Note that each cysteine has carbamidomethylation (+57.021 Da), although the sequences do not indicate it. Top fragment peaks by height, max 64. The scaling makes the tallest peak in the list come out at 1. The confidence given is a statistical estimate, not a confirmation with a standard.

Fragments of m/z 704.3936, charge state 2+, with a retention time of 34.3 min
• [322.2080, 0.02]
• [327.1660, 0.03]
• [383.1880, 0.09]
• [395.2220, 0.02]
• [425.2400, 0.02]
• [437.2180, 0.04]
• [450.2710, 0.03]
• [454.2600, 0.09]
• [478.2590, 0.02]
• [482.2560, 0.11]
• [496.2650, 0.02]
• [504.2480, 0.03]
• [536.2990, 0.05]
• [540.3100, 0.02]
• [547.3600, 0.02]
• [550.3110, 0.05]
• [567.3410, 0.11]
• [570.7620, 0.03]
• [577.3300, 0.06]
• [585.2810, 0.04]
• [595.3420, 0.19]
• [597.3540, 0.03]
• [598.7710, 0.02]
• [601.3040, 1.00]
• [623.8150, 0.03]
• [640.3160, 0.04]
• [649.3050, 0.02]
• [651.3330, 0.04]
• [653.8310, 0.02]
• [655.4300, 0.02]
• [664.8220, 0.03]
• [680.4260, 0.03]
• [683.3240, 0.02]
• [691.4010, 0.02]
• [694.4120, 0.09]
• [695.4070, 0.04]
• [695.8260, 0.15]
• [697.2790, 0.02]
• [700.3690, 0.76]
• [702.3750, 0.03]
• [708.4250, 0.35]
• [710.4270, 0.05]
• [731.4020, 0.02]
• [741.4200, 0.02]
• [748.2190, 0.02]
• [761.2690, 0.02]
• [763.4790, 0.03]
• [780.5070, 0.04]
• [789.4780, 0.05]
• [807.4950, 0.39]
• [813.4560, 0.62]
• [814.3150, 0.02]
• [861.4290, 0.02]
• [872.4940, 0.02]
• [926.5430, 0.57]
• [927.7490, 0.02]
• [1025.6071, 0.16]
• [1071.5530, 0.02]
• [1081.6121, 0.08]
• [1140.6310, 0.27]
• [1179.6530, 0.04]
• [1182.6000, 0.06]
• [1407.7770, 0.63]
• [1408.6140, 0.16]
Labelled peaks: y6 at 504.2480; y7 +P at 601.3040; y8 +V at 700.3690; y9 +L at 813.4560; y10 +L at 926.5430; y11 +V at 1025.6071; y12 +D at 1140.6310; b4 at 383.1880; b5 +V at 482.2560; b6 +L at 595.3420; b7 +L at 708.4250; b8 +V at 807.4950; b6-H2O at 577.3300; b8-H2O at 789.4780; a5 at 454.2600; a7 at 680.4260; int PIDV at 425.2400
Proposed peptide: GPIDVLLVPGGGGTR
How sure: very high
Elemental formula: C62H106N18O19
Error: -11.0 ppm
Bonds covered: 7 of 14
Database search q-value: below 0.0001
Protein's organism: Periconia digitata
Order not fixed by the main ion series: G1-I3, G10-R15

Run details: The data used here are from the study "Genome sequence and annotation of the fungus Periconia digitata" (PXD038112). Organism(s): Periconia digitata. The sample: strain: Y3 (CNCM I-4278); material: mycelium. Protein cleavage by trypsin. Instrument used: timsTOF Pro.